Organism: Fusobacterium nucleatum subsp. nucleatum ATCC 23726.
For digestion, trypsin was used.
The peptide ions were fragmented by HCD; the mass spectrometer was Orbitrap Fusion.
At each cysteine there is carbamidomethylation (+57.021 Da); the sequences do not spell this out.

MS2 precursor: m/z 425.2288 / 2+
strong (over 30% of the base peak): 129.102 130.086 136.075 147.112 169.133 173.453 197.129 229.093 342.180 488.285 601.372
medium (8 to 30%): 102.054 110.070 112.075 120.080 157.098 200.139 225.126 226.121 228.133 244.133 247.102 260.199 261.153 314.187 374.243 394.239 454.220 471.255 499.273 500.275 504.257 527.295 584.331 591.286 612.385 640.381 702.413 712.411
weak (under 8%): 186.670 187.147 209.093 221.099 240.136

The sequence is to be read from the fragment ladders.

Precursor neutral mass is 848.443 Da (m/z 425.2288, charge state 2+).

Series: y; read from: C-terminus; start: water plus a proton (19.018):
y1 147.112: +128.094 = K
y2 260.199: +113.087 = L/I
y3 374.243: +114.044 = N
y4 488.285: +114.042 = N
y5 601.372: +113.087 = L/I
y6 702.413: +101.041 = T
Going from the last y ion to the whole peptide (MH+): 147.04 = M(+15.99)

M(+15.99)TINNIK matches; calculated mass 848.443 Da. The masses do not tell L from I, so that choice is not read from the ladders.

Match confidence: very strong
Ions assigned:
ion	m/z
y1-18	129.102
y1	147.112
y4	488.285
y5	601.372
y1-17	130.086
internal INN	342.180
y2	260.199
y4-17	471.255
y3	374.243
y6	702.413
a2	221.099